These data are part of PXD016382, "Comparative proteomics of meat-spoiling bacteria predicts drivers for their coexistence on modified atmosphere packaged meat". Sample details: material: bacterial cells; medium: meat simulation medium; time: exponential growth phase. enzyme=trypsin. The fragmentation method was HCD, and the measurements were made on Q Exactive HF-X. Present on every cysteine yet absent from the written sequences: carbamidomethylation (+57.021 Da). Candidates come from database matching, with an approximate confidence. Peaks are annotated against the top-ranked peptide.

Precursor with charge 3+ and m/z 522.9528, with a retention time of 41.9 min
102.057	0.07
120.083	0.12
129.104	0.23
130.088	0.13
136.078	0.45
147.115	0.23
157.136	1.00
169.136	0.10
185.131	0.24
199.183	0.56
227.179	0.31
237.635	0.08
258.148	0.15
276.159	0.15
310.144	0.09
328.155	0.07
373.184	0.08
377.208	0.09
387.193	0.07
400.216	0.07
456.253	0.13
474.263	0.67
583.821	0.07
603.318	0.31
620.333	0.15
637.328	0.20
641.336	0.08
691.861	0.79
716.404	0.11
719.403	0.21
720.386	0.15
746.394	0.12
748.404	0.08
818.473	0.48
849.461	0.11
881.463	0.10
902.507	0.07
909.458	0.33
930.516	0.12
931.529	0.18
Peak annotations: 157.136 -> a2, 691.861 -> y11^2, 474.263 -> y4, 136.078 -> imm Y, 185.131 -> b2, 147.115 -> y1, 129.104 -> y1-H2O, 637.328 -> y5, 258.148 -> y2-H2O, 276.159 -> y2, 130.088 -> y1-NH3, 456.253 -> y4-H2O, 930.516 -> b8, 310.144 -> PTE-H2O internal, 377.208 -> y3, 748.404 -> y12^2, 641.336 -> y10^2, 237.635 -> y4^2, 102.057 -> imm E, 583.821 -> y9^2, 328.155 -> PTE internal, 400.216 -> b7-H2O^2
Plausible peptides:
#1 ALTDRYPLYPTEK	99%
Molecular formula: C72H111N17O22
Calculated mass: 1565.8090 Da
Mass error: +17.6 ppm
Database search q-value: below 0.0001
From protein: Serine hydroxymethyltransferase (glyA, A0AAW8R6U3)
Residues: 401-413
Precursor neutral mass: 1565.837 Da